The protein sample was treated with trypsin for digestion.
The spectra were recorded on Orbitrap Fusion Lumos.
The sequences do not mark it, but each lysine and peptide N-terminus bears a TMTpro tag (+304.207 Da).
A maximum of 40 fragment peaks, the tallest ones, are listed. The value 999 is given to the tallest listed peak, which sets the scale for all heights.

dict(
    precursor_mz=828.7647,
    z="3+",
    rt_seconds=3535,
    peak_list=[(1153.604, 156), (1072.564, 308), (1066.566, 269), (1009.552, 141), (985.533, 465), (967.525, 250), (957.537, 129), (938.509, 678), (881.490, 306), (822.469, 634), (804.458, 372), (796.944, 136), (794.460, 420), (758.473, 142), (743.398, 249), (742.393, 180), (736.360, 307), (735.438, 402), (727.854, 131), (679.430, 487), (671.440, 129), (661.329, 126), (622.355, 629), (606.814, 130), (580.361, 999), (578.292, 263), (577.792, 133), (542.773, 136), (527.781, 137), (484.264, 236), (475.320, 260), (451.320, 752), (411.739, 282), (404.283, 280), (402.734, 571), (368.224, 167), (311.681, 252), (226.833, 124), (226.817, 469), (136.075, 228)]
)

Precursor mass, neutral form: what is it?
Neutral mass: 2483.272 Da; formula: (m/z − 1.00728) × 3.

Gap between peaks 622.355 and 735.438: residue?
It works out to 113.083, which fits leucine or isoleucine (L/I) (residue mass 113.084).

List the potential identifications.
VAM(ox)LSYSTGTSGAGSDVEK
Estimated probability: 0.99
Alternatives: n/a

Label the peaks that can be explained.
136.075 -> imm. Y, 404.283 -> b1, 451.320 -> y1, 475.320 -> b2, 580.361 -> y2, 622.355 -> b3, 671.440 -> b4-CH4SO, 679.430 -> y3, 735.438 -> b4, 758.473 -> b5-CH4SO, 794.460 -> y4, 804.458 -> b5-H2O, 822.469 -> b5, 881.490 -> y5, 938.509 -> y6, 957.537 -> a6, 967.525 -> b6-H2O, 985.533 -> b6, 1009.552 -> y7, 1066.566 -> y8, 1072.564 -> b7, 1153.604 -> y9

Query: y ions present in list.
y1, y2, y3, y4, y5, y6, y7, y8 and y9.